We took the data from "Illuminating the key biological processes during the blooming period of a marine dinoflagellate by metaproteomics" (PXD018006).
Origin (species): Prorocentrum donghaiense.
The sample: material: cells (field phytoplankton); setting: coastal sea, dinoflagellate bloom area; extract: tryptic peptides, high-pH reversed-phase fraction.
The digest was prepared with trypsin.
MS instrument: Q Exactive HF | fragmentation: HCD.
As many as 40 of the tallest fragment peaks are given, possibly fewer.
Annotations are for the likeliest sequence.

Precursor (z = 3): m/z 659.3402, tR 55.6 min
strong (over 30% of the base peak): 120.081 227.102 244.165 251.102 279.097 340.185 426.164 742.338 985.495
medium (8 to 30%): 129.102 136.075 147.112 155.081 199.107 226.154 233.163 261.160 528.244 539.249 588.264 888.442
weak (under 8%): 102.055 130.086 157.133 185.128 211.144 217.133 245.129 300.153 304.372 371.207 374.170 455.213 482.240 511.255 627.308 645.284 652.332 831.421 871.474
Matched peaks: 244.165 y2 | 251.102 a2 | 227.102 internal PE | 120.081 imm F | 426.164 b3 | 279.097 b2 | 985.495 y9 | 340.185 internal LPE | 539.249 b4 | 136.075 imm Y | 147.112 y1 | 129.102 y1-H2O | 226.154 y2-H2O | 888.442 y8 | 199.107 internal PE-CO | 588.264 internal PFEVD | 233.163 internal FI-CO | 261.160 internal FI | 155.081 internal PG | 528.244 internal PGPFE | 831.421 y7 | 211.144 internal LP | 217.133 internal PF-CO | 652.332 b5 | 374.170 internal PFE | 130.086 y1-NH3 | 627.308 internal PGPFEV | 102.055 imm E | 511.255 a4 | 245.129 internal PF
Top hit: DYFILPELPGPFEVDPK
Assignment confidence: 99%
Modified residues: none | Elemental formula: C96H138N18O27 | Intensity explained: 86% | Observed mass: 1974.999 Da | Order not fixed by the main ion series: D1-Y2, P6-L8, P11-D15